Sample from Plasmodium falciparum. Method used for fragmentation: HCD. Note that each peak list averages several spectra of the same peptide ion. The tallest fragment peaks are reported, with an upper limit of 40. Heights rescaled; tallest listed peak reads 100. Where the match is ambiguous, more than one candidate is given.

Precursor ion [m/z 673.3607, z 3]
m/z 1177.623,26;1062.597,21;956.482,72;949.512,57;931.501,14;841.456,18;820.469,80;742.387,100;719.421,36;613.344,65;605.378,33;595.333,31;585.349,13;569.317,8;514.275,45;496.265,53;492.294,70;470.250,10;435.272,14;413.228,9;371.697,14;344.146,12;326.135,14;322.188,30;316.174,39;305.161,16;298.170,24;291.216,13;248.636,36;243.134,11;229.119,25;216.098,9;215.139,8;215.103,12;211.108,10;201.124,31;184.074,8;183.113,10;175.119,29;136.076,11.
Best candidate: [iTRAQ4plex]-GNPTVEVDLETNLGIFR (prob. 99%)
Formula: C86[13C]3H144N23[15N]O29
Theoretical neutral mass: 2017.0602 Da
Bonds covered: 15 of 16
Protein: Enolase (ENO, Q8IJN7)
Protein's organism: Plasmodium falciparum
Peak assignments:
m/z 1177.623,26 y10;1062.597,21 y9;956.482,72 b8;949.512,57 y8;931.501,14 y8-H2O;841.456,18 b7;820.469,80 y7;742.387,100 b6;719.421,36 y6;613.344,65 b5;605.378,33 y5;595.333,31 b5-H2O;585.349,13 a5;569.317,8 ?;514.275,45 b4;496.265,53 b4-H2O;492.294,70 y4;470.250,10 ?;435.272,14 y3;413.228,9 b3;371.697,14 ?;344.146,12 internal-EVD;326.135,14 internal-EVD-H2O;322.188,30 y2;316.174,39 b2;305.161,16 y2-NH3;298.170,24 ?;291.216,13 ?;248.636,36 ?;243.134,11 internal-LE;229.119,25 internal-VE;216.098,9 internal-TN;215.139,8 internal-LE-CO;215.103,12 internal-VD;211.108,10 internal-VE-H2O;201.124,31 internal-TV;184.074,8 ?;183.113,10 internal-TV-H2O;175.119,29 y1;136.076,11 ?.